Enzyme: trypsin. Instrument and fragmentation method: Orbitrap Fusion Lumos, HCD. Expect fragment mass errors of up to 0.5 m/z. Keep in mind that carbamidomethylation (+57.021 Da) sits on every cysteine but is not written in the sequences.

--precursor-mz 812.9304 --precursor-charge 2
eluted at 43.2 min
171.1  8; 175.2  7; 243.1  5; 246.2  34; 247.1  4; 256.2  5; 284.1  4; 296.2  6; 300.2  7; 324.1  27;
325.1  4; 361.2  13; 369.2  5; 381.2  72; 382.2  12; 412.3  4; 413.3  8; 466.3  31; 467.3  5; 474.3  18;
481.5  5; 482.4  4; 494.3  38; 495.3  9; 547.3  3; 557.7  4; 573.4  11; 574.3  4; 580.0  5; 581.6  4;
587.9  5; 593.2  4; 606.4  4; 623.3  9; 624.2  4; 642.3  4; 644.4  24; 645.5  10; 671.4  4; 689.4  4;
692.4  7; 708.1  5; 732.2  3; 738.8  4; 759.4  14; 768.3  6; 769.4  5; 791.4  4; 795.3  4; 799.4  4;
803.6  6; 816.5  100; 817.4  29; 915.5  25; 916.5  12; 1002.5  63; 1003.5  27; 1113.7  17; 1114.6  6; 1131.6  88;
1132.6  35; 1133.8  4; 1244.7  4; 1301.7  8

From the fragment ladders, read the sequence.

The precursor sits at m/z 812.9304 with charge 2+, so the neutral mass is 1623.846 Da.

y-ion ladder, read starting at the C-terminus, from H2O plus a proton (19.018):
y1 175.2: +156.2 = R
y2 246.2: +71.0 = A
y3 361.2: +115.0 = D
y4 474.3: +113.1 = L/I
y5 573.4: +99.1 = V
y6 644.4: +71.0 = A
y7 759.4: +115.0 = D
y8 816.5: +57.1 = G
y9 915.5: +99.0 = V
y10 1002.5: +87.0 = S
y11 1131.6: +129.1 = E
y12 1244.7: +113.1 = L/I
y13 1301.7: +57.0 = G
From the final y ion to the whole peptide (MH+): 323.2 = possibly C(+57.02) + Y, or H + W (order not shown)

Reading from the N-terminal end, the b series starts at a proton (1.007):
b 324.1: +323.1 = possibly C(+57.02) + Y, or H + W (order not shown)
b 381.2: +57.1 = G
b 494.3: +113.1 = L/I
b 623.3: +129.0 = E

Partial sequence: (323.1 Da)GLESVGDAVLDAR. L stands for leucine or isoleucine, which have the same mass.

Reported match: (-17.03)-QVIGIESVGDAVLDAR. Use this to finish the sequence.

323.1 = (-17.03)-QVI (calculated 323.185)
Whole peptide: calculated 1623.847 Da, measured 1623.846.

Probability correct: 0.99
Annotated peaks: y8 816.5; y11 1131.6; b4 381.2; y10 1002.5; b5 494.3; y11 isotope 1132.6; y2 246.2; a5 466.3; y8 isotope 817.4; y10 isotope 1003.5; b3 324.1; y9 915.5; y6 644.4; y4 474.3; y11-H2O 1113.7; y7 759.4; y3 361.2; b4 isotope 382.2; y9 isotope 916.5; y5 573.4; y6 isotope 645.5; b6 623.3; b5 isotope 495.3; y13 1301.7; y1 175.2; b7-H2O 692.4; a3 296.2; y14^2 708.1; b8-H2O 791.4; b6-NH3 606.4; y8-NH3 799.4; y5 isotope 574.3; y12 1244.7; b6 isotope 624.2